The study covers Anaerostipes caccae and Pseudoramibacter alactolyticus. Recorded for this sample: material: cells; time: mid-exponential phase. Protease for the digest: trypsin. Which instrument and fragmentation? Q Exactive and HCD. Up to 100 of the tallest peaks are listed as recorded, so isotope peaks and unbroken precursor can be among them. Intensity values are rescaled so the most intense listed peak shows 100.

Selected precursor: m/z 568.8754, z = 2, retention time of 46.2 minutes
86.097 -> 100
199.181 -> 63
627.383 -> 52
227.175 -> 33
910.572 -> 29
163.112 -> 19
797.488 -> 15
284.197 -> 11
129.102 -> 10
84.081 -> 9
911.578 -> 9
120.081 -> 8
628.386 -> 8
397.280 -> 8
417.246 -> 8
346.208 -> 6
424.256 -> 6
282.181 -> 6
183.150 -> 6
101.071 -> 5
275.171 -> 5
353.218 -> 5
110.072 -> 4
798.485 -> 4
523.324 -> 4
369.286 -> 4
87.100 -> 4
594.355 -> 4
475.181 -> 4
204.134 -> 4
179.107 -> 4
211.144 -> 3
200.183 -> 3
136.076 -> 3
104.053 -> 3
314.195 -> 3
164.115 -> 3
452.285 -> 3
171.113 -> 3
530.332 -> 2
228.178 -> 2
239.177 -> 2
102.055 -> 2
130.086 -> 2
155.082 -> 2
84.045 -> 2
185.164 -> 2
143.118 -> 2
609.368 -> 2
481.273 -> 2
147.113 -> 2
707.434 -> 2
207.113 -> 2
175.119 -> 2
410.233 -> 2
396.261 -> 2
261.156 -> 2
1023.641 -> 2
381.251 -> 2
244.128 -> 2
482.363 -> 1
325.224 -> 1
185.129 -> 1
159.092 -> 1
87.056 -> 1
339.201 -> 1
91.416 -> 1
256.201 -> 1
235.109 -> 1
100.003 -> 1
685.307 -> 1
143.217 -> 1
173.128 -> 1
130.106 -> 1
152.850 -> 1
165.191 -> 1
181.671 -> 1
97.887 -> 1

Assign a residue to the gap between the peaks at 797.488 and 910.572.
The spacing comes out at 113.084. That corresponds to leucine or isoleucine (L/I), residue mass 113.084.

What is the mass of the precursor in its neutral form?
Mass (neutral) 1135.736 Da, computed as (m/z − 1.00728) × 2.

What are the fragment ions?
147.113 y1
204.134 y2
275.171 y3
346.208 y4
417.246 y5
530.332 y6
627.383 y7
314.195 y7++
797.488 y9
910.572 y10
227.175 b2
397.280 b4
129.102 y1-H2O
130.086 y1-NH3
199.181 a2
369.286 a4
143.118 internal LG-CO
171.113 internal LG
183.150 internal IP-CO
185.129 internal LA
211.144 internal IP
282.181 internal PLA
284.197 internal ILG
353.218 internal PLAA
381.251 internal LGIP
424.256 internal PLAAA
84.081 imm K-NH3
86.097 imm L/I
87.100 imm L/I 13C
130.106 y1-H2O 13C
200.183 a2 13C
228.178 b2 13C
628.386 y7 13C
798.485 y9 13C
911.578 y10 13C

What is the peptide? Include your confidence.
IILGIPLAAAGK (prob. 99%)

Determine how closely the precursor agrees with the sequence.
The deviation from the calculated m/z of 568.8737 is +3.0 ppm.